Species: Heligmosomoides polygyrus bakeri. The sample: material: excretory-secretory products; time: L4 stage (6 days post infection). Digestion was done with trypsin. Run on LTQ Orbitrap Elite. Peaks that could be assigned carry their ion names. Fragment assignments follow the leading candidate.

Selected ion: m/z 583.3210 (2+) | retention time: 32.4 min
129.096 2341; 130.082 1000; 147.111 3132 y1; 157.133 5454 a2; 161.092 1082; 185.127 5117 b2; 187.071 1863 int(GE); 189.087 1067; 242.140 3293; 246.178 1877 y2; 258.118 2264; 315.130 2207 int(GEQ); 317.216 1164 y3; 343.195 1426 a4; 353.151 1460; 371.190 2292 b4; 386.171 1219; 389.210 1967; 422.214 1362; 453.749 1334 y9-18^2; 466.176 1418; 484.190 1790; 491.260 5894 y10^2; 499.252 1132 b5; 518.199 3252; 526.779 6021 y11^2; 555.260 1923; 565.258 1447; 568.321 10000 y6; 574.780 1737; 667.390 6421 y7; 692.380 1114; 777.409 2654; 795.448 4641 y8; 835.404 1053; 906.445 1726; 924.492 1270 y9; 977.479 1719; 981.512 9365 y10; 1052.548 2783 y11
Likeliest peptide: LAGEQVGGHAVK
Est. probability: 99%
Modified residues: none
Molecular formula: C50H84N16O16
Error: +2.0 ppm
Matched intensity: 67%
Bond coverage: 9 of 11
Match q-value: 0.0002
Source protein: Pept_C1 domain-containing protein (HPBE_LOCUS12102, A0A183FV18)
Residues: 97-108
Cleavage: one end was not made by the enzyme